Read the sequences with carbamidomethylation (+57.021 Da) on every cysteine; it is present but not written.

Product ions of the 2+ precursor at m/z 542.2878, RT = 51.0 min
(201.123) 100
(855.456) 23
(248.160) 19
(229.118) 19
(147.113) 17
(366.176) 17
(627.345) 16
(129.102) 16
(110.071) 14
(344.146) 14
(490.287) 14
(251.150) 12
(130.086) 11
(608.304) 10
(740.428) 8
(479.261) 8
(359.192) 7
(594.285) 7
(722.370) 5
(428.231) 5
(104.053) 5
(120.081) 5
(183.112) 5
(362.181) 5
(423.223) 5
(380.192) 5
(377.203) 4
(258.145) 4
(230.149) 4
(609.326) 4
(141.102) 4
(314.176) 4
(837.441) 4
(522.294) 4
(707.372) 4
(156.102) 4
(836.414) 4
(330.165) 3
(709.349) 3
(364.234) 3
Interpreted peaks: 110.071 H immonium; 129.102 y1-18; 130.086 y1-17; 147.113 y1; 201.123 a2; 229.118 b2; 230.149 y2-18; 248.160 y2; 251.150 LH internal; 314.176 y5^2; 344.146 b3; 359.192 y3-18; 362.181 HLE-18 internal; 364.234 LHL internal; 366.176 DLH internal; 377.203 y3; 380.192 HLE internal; 428.231 y7^2; 479.261 IDLH internal; 490.287 y4; 594.285 b5; 627.345 y5; 707.372 b6; 740.428 y6; 836.414 b7; 837.441 y7-18; 855.456 y7
Matches:
* DIDLHLETK	99%
Calculated monoisotopic mass: 1082.5608 Da; Mass error: +0.2 ppm; Share of listed intensity explained: 85%; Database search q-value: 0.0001; Protein: Transmembrane protein 161B (TMEM161B, Q8NDZ6); Measured neutral mass: 1082.561 Da

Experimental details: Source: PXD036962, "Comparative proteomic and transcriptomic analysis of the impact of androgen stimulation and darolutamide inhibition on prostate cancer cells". Source organism: Homo sapiens. Sample details: strain: VCaP; material: prostate cancer cell line. Enzyme used for proteolysis: trypsin. For these measurements the instrument was Q Exactive Plus and fragmentation was done by HCD.